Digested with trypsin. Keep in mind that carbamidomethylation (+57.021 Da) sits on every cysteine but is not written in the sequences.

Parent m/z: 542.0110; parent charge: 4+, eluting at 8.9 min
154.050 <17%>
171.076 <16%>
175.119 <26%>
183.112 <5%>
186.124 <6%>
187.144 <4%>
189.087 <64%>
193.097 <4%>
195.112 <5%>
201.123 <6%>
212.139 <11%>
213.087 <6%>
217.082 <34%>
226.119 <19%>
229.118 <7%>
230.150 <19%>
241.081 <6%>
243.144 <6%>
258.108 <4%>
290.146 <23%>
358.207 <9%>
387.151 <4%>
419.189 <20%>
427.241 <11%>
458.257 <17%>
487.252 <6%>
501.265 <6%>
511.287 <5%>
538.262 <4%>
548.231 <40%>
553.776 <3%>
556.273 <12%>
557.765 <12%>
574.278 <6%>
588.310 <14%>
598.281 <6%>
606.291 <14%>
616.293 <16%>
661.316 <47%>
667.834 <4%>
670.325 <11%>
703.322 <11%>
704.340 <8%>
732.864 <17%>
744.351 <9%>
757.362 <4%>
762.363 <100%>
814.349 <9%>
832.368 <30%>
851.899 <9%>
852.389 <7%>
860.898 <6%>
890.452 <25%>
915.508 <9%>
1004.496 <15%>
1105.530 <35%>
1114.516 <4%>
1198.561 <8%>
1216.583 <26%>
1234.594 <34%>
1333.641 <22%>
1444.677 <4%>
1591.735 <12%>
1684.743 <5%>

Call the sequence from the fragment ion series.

The precursor appears at m/z 542.0110 with charge 4+; its neutral mass is 2164.015 Da.

Start at 19.018 (water plus a proton) and follow the y series from the C-terminus:
y1 175.119: +156.101 = R
y2 290.146: +115.027 = D
y3 419.189: +129.043 = E
y4 548.231: +129.042 = E
y5 661.316: +113.085 = L/I
y6 762.363: +101.047 = T
y7 890.452: +128.089 = K
y8 1004.496: +114.044 = N
y10 1234.594: +230.098 = perhaps E + T, or M + V (order unknown)
y ion 1591.735: +357.141 = an unresolved gap
Delta (MH+ - last y): 573.29 = an unresolved gap

b-ion series, N-terminus onward, starting at 1.007 (a proton):
b2 217.082: +216.075 = perhaps D + T, or E + S (order unknown)
b ion 574.278: +357.196 = an unresolved gap
b ion 703.322: +129.044 = E
b ion 832.368: +129.046 = E

Joining the ladders at b 832.368 and y 1234.594: 99.07 = V

That gives [216.075][357.196]EEV[230.098]NKTLEEDR; these steps do not settle the rest. Mass does not tell L from I, so L stands for either.

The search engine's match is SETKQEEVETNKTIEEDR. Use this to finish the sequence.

SE accounts for the 216.075 gap (calc. 216.075).
TKQ accounts for the 357.196 gap (calc. 357.201).
ET accounts for the 230.098 gap (calc. 230.090).
Calculated mass 2164.013 Da; observed 2164.015 Da.

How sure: 0.99
Peaks accounted for: 175.119 (y1) | 189.087 (a2) | 201.123 (internal EV-CO) | 212.139 (internal TK-H2O) | 217.082 (b2) | 229.118 (internal EV) | 230.150 (internal TK) | 243.144 (internal NK) | 258.108 (internal QE) | 290.146 (y2) | 358.207 (internal TKQ) | 387.151 (internal QEE) | 419.189 (y3) | 487.252 (internal ETKQ) | 548.231 (y4) | 556.273 (b5-H2O) | 574.278 (b5) | 661.316 (y5) | 703.322 (b6) | 744.351 (y6-H2O) | 762.363 (y6) | 814.349 (b7-H2O) | 832.368 (b7) | 851.899 (y14-NH3++) | 890.452 (y7) | 1004.496 (y8) | 1216.583 (y10-H2O) | 1234.594 (y10) | 1333.641 (y11) | 1444.677 (y12-H2O) | 1591.735 (y13)